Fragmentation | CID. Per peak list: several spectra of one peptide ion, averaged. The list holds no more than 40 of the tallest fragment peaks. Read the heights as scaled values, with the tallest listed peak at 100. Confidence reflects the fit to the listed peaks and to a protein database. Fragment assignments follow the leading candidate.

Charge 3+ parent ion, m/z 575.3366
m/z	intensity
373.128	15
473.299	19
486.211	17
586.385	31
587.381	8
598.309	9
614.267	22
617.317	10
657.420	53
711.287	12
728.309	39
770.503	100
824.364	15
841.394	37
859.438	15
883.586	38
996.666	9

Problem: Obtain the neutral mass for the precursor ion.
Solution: 1722.988 Da, which is the difference m/z − 1.00728 multiplied by 3.

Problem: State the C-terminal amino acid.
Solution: K, lysine.

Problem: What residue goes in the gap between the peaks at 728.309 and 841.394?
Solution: With a residue mass of 113.084, leucine or isoleucine (L/I) matches the gap of 113.085.

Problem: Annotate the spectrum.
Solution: 373.13 = b3; 473.30 = y5; 486.21 = b4; 586.39 = y6; 587.38 = y6 13C; 614.27 = b5; 657.42 = y7; 711.29 = b6-NH3; 728.31 = b6; 770.50 = y8; 824.36 = b7-NH3; 841.39 = b7; 883.59 = y9; 996.67 = y10

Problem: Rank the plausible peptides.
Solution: NEEIQNLILALGLGVK
Est. probability: 99%
Close rivals: n/a

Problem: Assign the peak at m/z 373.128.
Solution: The ion b3 gives the peak at m/z 373.128; it corresponds to the first 3 residues (NEE), charge 1+.

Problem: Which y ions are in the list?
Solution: y5, y6, y7, y8, y9 and y10.

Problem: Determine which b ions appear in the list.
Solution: b3, b4, b5, b6 and b7.

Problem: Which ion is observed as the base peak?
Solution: m/z 770.503: y8, the last 8 residues (LALGLGVK), charge 1+.